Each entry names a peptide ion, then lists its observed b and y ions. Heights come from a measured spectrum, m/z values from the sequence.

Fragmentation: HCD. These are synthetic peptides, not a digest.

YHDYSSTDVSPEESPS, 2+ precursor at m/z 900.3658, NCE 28
106.050 [1] y1
203.103 [100] y2
290.135 [24] y3
301.130 [7] b2
416.156 [6] b3
419.177 [2] y4
485.183 [1] b8++
534.717 [1] b9++
548.220 [1] y5
578.233 [1] b10++
579.220 [5] b4
626.759 [1] b11++
645.273 [26] y6
666.252 [5] b5
691.281 [1] b12++
732.305 [14] y7
753.284 [3] b6
755.802 [2] b13++
799.318 [2] b14++
831.373 [1] y8
847.844 [1] b15++
854.332 [3] b7
969.358 [17] b8
1068.427 [31] b9
1155.459 [35] b10
1252.512 [1] b11
1381.554 [5] b12
1510.597 [9] b13
1597.629 [14] b14

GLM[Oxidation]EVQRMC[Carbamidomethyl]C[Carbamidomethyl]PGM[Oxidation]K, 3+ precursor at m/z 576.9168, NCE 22
147.113 [2] y1
171.113 [12] b2
318.148 [6] b3
415.713 [1] b7++
447.191 [2] b4
528.216 [13] y8++
546.259 [4] b5
592.246 [23] y9++
641.780 [18] y10++
674.318 [3] b6
706.301 [46] y11++
779.819 [100] y12++

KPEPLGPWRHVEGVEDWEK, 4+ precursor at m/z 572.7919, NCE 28
147.113 [25] y1
226.155 [8] b2
276.155 [8] y2
355.198 [8] b3
400.221 [10] b10+++
403.190 [4] y6++
433.244 [9] b11+++
452.250 [13] b4
462.235 [29] y3
476.258 [56] b12+++
495.265 [23] b13+++
528.288 [9] b14+++
531.298 [4] b9++
545.756 [7] y9++
556.271 [35] y13+++
565.334 [8] b5
571.302 [12] b15+++
575.278 [21] y14+++
577.262 [27] y4
599.828 [79] b10++
609.644 [26] b16+++
622.356 [17] b6
645.323 [67] y16+++
649.362 [26] b11++
671.671 [4] b17+++
692.336 [5] y11++
706.304 [54] y5
713.883 [14] b12++
714.685 [14] b18+++
720.688 [100] y18+++
742.394 [42] b13++
785.376 [14] y12++
791.928 [11] b14++
805.373 [8] y6
833.902 [19] y13++
856.449 [10] b15++
862.394 [97] y7
862.413 [97] y14++
913.963 [21] b16++
967.481 [44] y16++
991.437 [19] y8
1007.003 [9] b17++

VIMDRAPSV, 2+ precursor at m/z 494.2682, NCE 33
118.086 [3] y1
205.118 [1] y2
213.160 [12] b2
302.171 [6] y3
373.208 [1] y4
444.734 [1] y8++
529.309 [7] y5
615.328 [2] b5
644.336 [13] y6
686.365 [3] b6
775.377 [100] y7
870.450 [3] b8
888.461 [14] y8

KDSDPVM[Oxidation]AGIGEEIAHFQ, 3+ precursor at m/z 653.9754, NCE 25
147.076 [20] y1
244.129 [1] b2
294.145 [11] y2
308.166 [1] y5++
321.658 [5] b6++
372.687 [2] y6++
395.176 [42] b7++
430.695 [18] b8++
431.204 [27] y3
437.209 [3] y7++
446.188 [15] b4
459.205 [65] b9++
465.719 [11] y8++
502.241 [36] y4
515.747 [30] b10++
522.261 [13] y9++
543.241 [4] b5
544.258 [21] b11++
550.772 [3] y10++
586.291 [6] y11++
608.779 [13] b12++
615.325 [24] y5
642.309 [32] b6
659.808 [10] y12++
673.301 [17] b13++
729.843 [6] b14++
744.367 [30] y6
757.869 [5] y14++
765.361 [3] b15++
789.345 [19] b7
833.891 [7] b16++
860.382 [11] b8
873.410 [19] y7
907.425 [10] b17++
917.403 [63] b9
930.432 [100] y8
1030.487 [18] b10
1043.516 [9] y9
1087.509 [4] b11
1100.537 [8] y10
1171.574 [6] y11
1216.551 [2] b12
1345.594 [1] b13

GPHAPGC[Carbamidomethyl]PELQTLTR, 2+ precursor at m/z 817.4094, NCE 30
155.081 [1] b2
175.119 [3] y1
276.167 [1] y2
292.140 [27] b3
363.178 [48] b4
460.230 [1] b5
490.298 [1] y4
517.252 [1] b6
636.324 [6] y11++
671.843 [5] y12++
677.282 [3] b7
730.354 [2] b14++
731.441 [2] y6
740.372 [27] y13++
957.536 [12] y8
1117.567 [2] y9
1174.589 [5] y10
1271.641 [100] y11
1342.678 [17] y12
1479.737 [3] y13